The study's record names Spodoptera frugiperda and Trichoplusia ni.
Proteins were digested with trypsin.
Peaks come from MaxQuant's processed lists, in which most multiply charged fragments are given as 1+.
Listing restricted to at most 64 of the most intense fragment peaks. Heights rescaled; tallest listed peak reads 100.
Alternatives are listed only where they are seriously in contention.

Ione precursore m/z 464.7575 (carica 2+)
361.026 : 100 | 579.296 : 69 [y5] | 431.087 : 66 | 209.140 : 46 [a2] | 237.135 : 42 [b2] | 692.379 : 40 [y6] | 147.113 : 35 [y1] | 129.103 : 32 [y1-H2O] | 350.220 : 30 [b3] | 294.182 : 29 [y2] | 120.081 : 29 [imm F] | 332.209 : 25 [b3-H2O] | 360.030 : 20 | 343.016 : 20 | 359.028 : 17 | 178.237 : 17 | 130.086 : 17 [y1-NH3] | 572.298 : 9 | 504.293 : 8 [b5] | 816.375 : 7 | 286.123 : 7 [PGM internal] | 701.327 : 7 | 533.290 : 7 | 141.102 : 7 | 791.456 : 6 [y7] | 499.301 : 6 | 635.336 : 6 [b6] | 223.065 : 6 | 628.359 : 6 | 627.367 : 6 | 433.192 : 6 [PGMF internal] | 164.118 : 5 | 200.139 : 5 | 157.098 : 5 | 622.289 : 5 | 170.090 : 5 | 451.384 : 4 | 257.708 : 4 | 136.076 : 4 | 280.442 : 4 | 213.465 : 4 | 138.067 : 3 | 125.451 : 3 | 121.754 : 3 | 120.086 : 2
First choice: HVIPGMFK, probability 0.99
Modified residues: none | Theoretical neutral mass: 927.5000 Da | Cleavages seen: 6 of 7 | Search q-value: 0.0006 | Observed mass: 927.500 Da | Residues the ladder does not order: P4-G5